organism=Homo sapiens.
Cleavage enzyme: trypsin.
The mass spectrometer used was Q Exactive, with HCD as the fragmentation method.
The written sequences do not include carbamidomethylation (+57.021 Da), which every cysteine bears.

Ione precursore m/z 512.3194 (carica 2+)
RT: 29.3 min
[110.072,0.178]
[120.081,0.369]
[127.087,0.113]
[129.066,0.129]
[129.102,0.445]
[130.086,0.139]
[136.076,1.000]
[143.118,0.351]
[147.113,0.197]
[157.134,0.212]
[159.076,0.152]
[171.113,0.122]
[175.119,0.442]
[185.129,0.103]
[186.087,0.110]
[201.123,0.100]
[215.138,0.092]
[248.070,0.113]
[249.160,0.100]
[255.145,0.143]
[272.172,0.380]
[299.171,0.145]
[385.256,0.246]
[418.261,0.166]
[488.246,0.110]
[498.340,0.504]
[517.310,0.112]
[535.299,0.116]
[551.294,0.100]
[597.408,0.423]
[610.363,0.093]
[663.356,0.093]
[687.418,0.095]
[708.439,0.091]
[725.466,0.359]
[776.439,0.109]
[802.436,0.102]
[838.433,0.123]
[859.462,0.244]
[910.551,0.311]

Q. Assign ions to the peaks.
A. {"a_2": 143.118, "b_2": 171.113, "y_1": 175.119, "int. GQ": 186.087, "y_2-17": 255.145, "y_2": 272.172, "b_3": 299.171, "y_3": 385.256, "y_4": 498.340, "y_5": 597.408, "y_6-17": 708.439, "y_6": 725.466, "y_8": 910.551}

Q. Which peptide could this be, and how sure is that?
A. IGQQVIIPR
P(correct): 99%
Alternatives: -

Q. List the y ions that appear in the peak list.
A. y1, y2, y3, y4, y5, y6 and y8.

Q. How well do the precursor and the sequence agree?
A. Since the calculated m/z is 512.3191, the error works out to +0.6 ppm.